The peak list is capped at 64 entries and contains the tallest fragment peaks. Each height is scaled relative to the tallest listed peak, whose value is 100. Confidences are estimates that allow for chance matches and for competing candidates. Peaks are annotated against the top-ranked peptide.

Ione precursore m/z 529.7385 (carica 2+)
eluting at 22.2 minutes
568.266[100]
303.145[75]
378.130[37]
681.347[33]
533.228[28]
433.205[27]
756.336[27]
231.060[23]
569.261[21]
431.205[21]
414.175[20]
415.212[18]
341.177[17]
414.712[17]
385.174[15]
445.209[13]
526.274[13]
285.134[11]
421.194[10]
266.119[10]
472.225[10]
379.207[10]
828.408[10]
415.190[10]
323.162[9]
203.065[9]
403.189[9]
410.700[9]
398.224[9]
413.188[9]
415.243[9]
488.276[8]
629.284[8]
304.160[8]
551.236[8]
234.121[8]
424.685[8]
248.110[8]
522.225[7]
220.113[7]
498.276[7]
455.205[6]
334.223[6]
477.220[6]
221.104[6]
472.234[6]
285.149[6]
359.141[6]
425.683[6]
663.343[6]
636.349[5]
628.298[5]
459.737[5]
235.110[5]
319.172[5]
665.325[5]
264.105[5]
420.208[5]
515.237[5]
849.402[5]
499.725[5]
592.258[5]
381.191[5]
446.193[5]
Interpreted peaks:
- a2, 203.065
- b2, 231.060
- y2-H2O, 285.134
- y2, 303.145
- y5²⁺, 341.177
- b3, 378.130
- int. IHQ, 379.207
- y3-NH3, 414.175
- y6²⁺, 414.712
- y6²⁺ isotope, 415.212
- y3, 431.205
- y7²⁺, 472.225
- int. FIHQ, 526.274
- y4-NH3, 551.236
- y4, 568.266
- y5, 681.347
- b6, 756.336
- y6, 828.408
Suggested sequence: DDFIHQHF
Reliability: 99%
Modifications: none
Elemental formula: C49H63N13O14
Calculated mass: 1057.4617 Da
Mass error: +0.7 ppm
Matched intensity: 55%
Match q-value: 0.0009
Protein's organism: Mus musculus
Observed mass: 1057.462 Da
Order taken from the database: H7-F8

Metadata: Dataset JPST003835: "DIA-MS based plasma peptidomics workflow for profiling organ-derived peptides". The material is from Mus musculus. Sample conditions: material: plasma; extract: endogenous peptide extract. Digestion protocol: none (no protease). Source instrument: timsTOF HT.